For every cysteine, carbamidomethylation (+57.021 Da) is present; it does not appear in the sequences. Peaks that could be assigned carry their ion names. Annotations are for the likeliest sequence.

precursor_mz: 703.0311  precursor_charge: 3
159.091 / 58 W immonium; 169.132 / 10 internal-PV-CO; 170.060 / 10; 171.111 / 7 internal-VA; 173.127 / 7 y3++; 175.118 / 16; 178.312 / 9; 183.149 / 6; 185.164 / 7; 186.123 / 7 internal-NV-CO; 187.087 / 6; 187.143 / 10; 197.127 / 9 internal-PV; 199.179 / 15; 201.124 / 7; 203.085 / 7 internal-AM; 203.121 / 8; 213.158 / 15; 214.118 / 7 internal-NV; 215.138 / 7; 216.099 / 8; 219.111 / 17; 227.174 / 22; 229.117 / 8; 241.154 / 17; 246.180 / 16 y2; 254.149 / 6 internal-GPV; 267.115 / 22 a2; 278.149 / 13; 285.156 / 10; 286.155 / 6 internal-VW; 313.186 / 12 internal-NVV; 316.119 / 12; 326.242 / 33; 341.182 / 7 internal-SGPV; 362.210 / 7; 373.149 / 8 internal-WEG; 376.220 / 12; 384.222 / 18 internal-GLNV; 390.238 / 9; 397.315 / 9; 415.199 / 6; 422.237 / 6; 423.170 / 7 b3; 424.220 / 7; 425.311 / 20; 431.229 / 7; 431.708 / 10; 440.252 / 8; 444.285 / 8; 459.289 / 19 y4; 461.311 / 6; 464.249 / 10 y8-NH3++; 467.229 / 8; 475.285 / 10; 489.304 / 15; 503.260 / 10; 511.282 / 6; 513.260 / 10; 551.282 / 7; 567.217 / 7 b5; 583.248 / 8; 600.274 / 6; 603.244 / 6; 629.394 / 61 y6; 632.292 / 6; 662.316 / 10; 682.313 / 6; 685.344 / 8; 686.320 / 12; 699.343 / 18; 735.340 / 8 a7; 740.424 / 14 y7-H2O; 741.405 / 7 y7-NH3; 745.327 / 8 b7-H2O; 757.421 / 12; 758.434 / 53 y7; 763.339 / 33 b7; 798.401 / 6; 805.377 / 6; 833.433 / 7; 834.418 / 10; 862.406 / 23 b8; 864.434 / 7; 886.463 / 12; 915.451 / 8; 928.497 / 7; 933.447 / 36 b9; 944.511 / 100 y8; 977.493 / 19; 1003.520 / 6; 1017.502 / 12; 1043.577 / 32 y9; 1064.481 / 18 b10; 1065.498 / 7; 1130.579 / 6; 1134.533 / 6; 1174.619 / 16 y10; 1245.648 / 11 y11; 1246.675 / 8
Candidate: YMQSGPVVAMVWEGLNVVK (prob. 0.99)
PTMs: none
Monoisotopic mass: 2106.0642 Da
Error: +3.4 ppm
Cleavages seen: 12 of 18
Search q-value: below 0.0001
Protein: Nucleoside diphosphate kinase (NME1, A0A6J2FQE7)
Residues: 67-85
Protein's organism: Zalophus californianus
Order not shown by the fragments: Y1-Q3, S4-G5, P6-V7, G14-L15, V18-K19

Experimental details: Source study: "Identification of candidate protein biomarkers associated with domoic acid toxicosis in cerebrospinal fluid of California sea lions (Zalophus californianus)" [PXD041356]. The sample is from Zalophus californianus. Sample conditions: material: cerebrospinal fluid; setting: stranded animals in rehabilitation, collected post-mortem. Proteins were cut into peptides with trypsin. Measurements were performed with Orbitrap Fusion Lumos as the instrument.